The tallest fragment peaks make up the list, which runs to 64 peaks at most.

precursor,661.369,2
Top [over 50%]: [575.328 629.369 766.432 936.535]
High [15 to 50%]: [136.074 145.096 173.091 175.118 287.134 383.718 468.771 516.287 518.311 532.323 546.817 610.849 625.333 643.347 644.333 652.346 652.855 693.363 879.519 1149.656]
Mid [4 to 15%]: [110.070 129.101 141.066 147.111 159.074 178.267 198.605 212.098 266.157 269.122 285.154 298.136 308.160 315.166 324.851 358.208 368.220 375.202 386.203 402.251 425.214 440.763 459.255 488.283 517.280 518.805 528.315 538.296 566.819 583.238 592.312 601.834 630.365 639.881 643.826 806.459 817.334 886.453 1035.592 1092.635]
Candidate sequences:
#1 TAGGVGLHINNIR, probability 0.99
Modified residues: none; Matched intensity: 71%; Bonds covered: 11 of 12; Neutral mass: 1320.723 Da
Fragment annotation: 110.070 imm(H); 145.096 a2; 173.091 b2; 175.118 y1; 269.122 b4-H2O; 285.154 int AGGV; 287.134 b4; 358.208 a5; 375.202 y6-NH3^2+; 383.718 y6^2+; 386.203 b5; 402.251 y3; 425.214 b6-H2O; 468.771 y8^2+; 516.287 y4; 518.311 y9^2+; 538.296 b7-H2O; 546.817 y10^2+; 566.819 y11-NH3^2+; 575.328 y11^2+; 610.849 y12^2+; 629.369 y5; 652.855 precursor-NH3^2+; 693.363 b8; 766.432 y6; 806.459 b9; 879.519 y7; 936.535 y8; 1035.592 y9; 1092.635 y10; 1149.656 y11

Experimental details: Sample conditions: organism: Saccharomyces cerevisiae. Proteins were subjected to digestion with trypsin. The fragmentation method was HCD.